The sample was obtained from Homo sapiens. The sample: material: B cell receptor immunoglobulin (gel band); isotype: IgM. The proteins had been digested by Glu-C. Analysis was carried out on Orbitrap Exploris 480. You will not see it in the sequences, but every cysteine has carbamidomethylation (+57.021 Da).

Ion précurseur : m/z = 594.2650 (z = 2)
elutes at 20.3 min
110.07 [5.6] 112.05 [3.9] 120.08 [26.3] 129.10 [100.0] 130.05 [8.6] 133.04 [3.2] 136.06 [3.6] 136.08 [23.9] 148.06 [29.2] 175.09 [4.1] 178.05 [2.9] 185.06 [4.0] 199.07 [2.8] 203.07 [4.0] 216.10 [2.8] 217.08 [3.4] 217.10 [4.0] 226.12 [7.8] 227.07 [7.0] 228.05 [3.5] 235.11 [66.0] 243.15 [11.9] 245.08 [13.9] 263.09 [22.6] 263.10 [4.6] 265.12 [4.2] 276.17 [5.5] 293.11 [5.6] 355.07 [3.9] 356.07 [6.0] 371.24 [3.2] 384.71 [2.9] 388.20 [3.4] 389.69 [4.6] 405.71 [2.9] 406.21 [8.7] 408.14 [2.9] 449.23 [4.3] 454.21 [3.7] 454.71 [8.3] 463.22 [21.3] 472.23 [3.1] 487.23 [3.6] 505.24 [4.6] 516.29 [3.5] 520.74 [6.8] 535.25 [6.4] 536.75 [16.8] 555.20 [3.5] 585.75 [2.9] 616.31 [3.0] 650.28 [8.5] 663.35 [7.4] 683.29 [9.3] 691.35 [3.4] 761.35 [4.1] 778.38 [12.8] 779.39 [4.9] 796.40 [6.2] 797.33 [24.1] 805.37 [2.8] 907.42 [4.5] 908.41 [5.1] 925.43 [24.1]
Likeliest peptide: DFKNKYEDE
Confidence: firm, 99%
Calculated monoisotopic mass: 1186.5142 Da | Bonds covered: 8 of 8 | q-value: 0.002 | Measured neutral mass: 1186.515 Da
Peak assignments: 148.06: y1 | 263.09: y2 | 555.20: y4 | 683.29: y5 | 797.33: y6 | 536.75: y8++ | 263.10: b2 | 505.24: b4 | 796.40: b6 | 463.22: b7++ | 520.74: b8++ | 130.05: y1-H2O | 245.08: y2-H2O | 487.23: b4-H2O | 616.31: b5-NH3 | 389.69: b6-H2O++ | 908.41: b7-NH3 | 454.21: b7-H2O++ | 454.71: b7-NH3++ | 235.11: a2 | 585.75: precursor-NH3++ | 243.15: int KN | 265.12: int YE-CO | 276.17: int FK | 293.11: int YE | 371.24: int KNK | 406.21: int NKY | 408.14: int YED | 535.25: int NKYE | 120.08: F immonium | 136.08: Y immonium